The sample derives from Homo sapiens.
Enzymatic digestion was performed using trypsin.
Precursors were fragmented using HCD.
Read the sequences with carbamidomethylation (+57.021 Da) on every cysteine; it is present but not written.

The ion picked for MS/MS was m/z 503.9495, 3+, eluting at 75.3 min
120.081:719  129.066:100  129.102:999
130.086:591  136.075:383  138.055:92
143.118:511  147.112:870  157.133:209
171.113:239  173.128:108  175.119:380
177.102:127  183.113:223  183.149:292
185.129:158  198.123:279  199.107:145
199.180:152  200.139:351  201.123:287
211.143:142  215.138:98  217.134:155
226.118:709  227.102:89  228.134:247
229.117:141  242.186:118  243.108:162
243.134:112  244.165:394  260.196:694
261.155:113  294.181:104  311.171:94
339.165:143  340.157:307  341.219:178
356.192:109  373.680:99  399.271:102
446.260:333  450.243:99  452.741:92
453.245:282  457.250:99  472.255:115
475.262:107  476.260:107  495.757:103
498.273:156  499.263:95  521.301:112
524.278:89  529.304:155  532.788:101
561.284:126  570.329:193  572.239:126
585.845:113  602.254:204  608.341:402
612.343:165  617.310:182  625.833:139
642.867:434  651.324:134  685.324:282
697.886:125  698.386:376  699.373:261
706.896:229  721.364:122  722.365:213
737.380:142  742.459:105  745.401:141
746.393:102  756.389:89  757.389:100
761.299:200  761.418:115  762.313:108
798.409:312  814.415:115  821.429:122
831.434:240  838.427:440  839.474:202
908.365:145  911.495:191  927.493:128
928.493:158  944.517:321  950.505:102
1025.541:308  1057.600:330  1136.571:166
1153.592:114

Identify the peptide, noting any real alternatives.
PQNLLINRN[+0.9840]GELK [very high]

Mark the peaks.
129.102 is y1-H2O; 147.112 is y1; 226.118 is b2; 260.196 is y2; 130.086 is y1-NH3; 642.867 is y11++; 698.386 is y12-NH3++; 446.260 is y4; 1057.600 is y9; 944.517 is y8; 340.157 is b3; 453.245 is b4; 198.123 is a2; 699.373 is y6-H2O; 831.434 is y7; 706.896 is y12++; 617.310 is b11-NH3++; 341.219 is internal NLL; 498.273 is precursor-NH3+++; 529.304 is y9++; 625.833 is b11++; 927.493 is y8-NH3; 561.284 is y5; 697.886 is y12-H2O++; 242.186 is y2-H2O; 585.845 is y10++; 356.192 is internal QNL; 499.263 is internal INRN[+0.9840]; 524.278 is b9-NH3++

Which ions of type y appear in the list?
y1, y2, y4, y5, y7, y8, y9, y10, y11 and y12.

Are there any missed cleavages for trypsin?
Missed cleavages: 1; C-terminal to R8.